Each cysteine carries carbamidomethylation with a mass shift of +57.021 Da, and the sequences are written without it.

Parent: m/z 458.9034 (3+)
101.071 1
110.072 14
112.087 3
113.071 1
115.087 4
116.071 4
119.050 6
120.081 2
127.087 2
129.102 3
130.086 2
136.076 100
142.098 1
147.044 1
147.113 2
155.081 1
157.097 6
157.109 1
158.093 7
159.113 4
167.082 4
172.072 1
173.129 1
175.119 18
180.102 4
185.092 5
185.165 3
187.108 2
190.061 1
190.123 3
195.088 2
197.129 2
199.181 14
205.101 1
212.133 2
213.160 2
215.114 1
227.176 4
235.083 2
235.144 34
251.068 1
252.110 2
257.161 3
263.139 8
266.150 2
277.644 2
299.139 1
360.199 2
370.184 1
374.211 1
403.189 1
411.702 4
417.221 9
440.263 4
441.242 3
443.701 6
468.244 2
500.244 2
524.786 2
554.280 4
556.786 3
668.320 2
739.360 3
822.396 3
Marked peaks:
175.119: y1
360.199: y4
417.221: y5
554.280: y6
277.644: y6++
668.320: y7
739.360: y8
370.184: y8++
443.701: y9++
500.244: y10++
556.786: y11++
263.139: b2
157.109: y1-H2O
158.093: y1-NH3
822.396: y9-CH4SO
411.702: y9-CH4SO++
468.244: y10-CH4SO++
524.786: y11-CH4SO++
235.144: a2
172.072: internal GGG
185.165: internal VL-CO
195.088: internal HG
199.181: internal LI-CO
213.160: internal VL
227.176: internal LI
252.110: internal NH
374.211: internal LIM[Oxidation]
110.072: immonium H
112.087: immonium R-NH3
136.076: immonium Y
Candidates:
- YVLIM[Oxidation]ANHGGGAR, 99%
Matched intensity: 75%; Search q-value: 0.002; Observed mass: 1373.688 Da

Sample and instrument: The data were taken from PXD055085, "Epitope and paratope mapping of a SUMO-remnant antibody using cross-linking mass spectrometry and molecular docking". Experimental condition: material: purified SUMO-remnant antibody; dose: 1 µg antibody; extract: LysC digest. Fragmentation was done with HCD.